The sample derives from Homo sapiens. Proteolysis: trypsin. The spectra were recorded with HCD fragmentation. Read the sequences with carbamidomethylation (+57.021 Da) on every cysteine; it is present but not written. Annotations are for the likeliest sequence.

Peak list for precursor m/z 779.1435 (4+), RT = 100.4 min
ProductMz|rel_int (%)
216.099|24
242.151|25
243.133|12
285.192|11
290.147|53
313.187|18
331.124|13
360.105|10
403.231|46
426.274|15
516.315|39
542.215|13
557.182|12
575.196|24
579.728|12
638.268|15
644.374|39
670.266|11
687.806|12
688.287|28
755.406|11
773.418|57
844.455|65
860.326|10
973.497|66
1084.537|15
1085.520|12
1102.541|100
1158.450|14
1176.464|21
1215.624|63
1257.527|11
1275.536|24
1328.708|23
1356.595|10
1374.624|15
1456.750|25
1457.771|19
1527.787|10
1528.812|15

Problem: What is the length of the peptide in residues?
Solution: Residues: 30.

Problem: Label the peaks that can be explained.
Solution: 216.099 b2; 242.151 internal QL; 243.133 internal EI; 290.147 y2; 313.187 internal LAGA; 331.124 b3; 360.105 internal DDE; 403.231 y3; 516.315 y4; 557.182 b5-H2O; 575.196 b5; 644.374 y5; 670.266 b6-H2O; 755.406 y6-H2O; 773.418 y6; 844.455 y7; 860.326 b8; 973.497 y8; 1084.537 y9-H2O; 1085.520 y9-NH3; 1102.541 y9; 1158.450 b12-H2O; 1176.464 b12; 1215.624 y10; 1257.527 b13-H2O; 1275.536 b13; 1328.708 y11; 1356.595 b14-H2O

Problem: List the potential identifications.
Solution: SQDDEIGDGTTGVVVLAGALLEEAEQLLDR, 99%

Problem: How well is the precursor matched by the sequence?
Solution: Computed m/z 779.1426, giving +1.2 ppm error.

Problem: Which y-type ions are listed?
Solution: y2, y3, y4, y5, y6, y7, y8, y9, y10 and y11.

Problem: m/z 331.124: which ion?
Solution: m/z 331.124 represents b3, namely the first 3 residues (SQD), charge 1+.

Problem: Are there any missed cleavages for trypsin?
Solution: No.